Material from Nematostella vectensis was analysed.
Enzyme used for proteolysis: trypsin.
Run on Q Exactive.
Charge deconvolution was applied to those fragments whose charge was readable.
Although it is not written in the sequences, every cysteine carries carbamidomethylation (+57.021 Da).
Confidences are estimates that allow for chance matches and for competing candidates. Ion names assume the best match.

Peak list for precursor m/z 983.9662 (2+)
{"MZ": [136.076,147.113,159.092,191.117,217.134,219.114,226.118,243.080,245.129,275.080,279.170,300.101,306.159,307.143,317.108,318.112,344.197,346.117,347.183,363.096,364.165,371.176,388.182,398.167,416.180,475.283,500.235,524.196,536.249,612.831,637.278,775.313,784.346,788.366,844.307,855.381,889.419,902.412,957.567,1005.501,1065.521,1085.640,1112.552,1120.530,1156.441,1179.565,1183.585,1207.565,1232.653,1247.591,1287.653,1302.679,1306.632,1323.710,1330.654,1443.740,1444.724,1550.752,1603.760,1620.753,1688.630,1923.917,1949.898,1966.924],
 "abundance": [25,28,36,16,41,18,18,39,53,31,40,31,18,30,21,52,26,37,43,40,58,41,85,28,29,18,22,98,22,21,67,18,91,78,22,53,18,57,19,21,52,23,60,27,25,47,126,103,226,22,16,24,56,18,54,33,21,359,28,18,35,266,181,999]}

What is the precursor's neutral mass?
Applying (m/z − 1.00728) × 2 yields 1965.918 Da.

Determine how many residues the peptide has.
A total of 17 residues.

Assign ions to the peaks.
b_2-18 243.080 | b_3-18 300.101 | y_2 306.159 | b_3 318.112 | y_4 536.249 | y_8 1005.501 | y_9 1120.530 | y_10 1207.565 | y_11 1306.632 | y_13 1550.752 | prec 1966.924

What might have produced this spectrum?
EMGVPFVSDENLITEMR
Estimated probability: 99%
Could also be: none in contention

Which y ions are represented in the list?
y2, y4, y8, y9, y10, y11 and y13.